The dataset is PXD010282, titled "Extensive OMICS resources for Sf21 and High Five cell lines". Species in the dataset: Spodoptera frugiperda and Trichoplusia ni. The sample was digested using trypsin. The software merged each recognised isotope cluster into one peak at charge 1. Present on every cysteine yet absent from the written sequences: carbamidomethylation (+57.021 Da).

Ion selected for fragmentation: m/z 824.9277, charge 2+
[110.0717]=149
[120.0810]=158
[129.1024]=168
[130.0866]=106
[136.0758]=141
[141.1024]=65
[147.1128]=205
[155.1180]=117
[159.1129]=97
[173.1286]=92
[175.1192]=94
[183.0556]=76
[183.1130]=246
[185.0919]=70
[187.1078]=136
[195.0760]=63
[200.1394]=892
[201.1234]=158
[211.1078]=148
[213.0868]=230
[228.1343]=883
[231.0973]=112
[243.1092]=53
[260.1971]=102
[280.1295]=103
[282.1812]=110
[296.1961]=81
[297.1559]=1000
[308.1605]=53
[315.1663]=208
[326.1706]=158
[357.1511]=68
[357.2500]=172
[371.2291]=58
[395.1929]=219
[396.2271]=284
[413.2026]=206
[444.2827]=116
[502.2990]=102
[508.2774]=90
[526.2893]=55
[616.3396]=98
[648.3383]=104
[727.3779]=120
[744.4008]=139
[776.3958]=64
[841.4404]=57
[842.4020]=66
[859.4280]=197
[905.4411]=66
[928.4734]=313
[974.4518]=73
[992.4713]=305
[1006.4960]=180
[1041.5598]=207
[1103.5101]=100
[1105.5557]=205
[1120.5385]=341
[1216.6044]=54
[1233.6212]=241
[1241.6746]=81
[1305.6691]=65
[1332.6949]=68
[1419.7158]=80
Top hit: ETLSLLSEQGM(ox)SPLK [0.99]
Modified residues: oxidation on M11
Formula: C70H121N17O26S
Calculated monoisotopic mass: 1647.8389 Da
Precursor mass error: +1.2 ppm
Intensity explained: 29%
Backbone bonds with an ion: 11 of 14
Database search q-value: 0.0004
Species: Spodoptera frugiperda
Observed mass: 1647.841 Da
Matched peaks:
[110.0717]=149 unassigned
[120.0810]=158 unassigned
[129.1024]=168 y1-H2O
[130.0866]=106 y1-NH3
[136.0758]=141 unassigned
[141.1024]=65 unassigned
[147.1128]=205 y1
[155.1180]=117 unassigned
[159.1129]=97 unassigned
[173.1286]=92 unassigned
[175.1192]=94 unassigned
[183.0556]=76 unassigned
[183.1130]=246 unassigned
[185.0919]=70 unassigned
[187.1078]=136 unassigned
[195.0760]=63 unassigned
[200.1394]=892 unassigned
[201.1234]=158 unassigned
[211.1078]=148 unassigned
[213.0868]=230 b2-H2O
[228.1343]=883 unassigned
[231.0973]=112 b2
[243.1092]=53 unassigned
[260.1971]=102 y2
[280.1295]=103 unassigned
[282.1812]=110 unassigned
[296.1961]=81 unassigned
[297.1559]=1000 unassigned
[308.1605]=53 unassigned
[315.1663]=208 unassigned
[326.1706]=158 b3-H2O
[357.1511]=68 unassigned
[357.2500]=172 y3
[371.2291]=58 unassigned
[395.1929]=219 unassigned
[396.2271]=284 unassigned
[413.2026]=206 b4-H2O
[444.2827]=116 y4
[502.2990]=102 unassigned
[508.2774]=90 unassigned
[526.2893]=55 b5-H2O
[616.3396]=98 unassigned
[648.3383]=104 y6
[727.3779]=120 unassigned
[744.4008]=139 unassigned
[776.3958]=64 y7
[841.4404]=57 y8-CH4SO
[842.4020]=66 unassigned
[859.4280]=197 unassigned
[905.4411]=66 y8
[928.4734]=313 y9-CH4SO
[974.4518]=73 y9-H2O
[992.4713]=305 y9
[1006.4960]=180 unassigned
[1041.5598]=207 y10-CH4SO
[1103.5101]=100 unassigned
[1105.5557]=205 y10
[1120.5385]=341 unassigned
[1216.6044]=54 unassigned
[1233.6212]=241 unassigned
[1241.6746]=81 y12-CH4SO
[1305.6691]=65 y12
[1332.6949]=68 unassigned
[1419.7158]=80 unassigned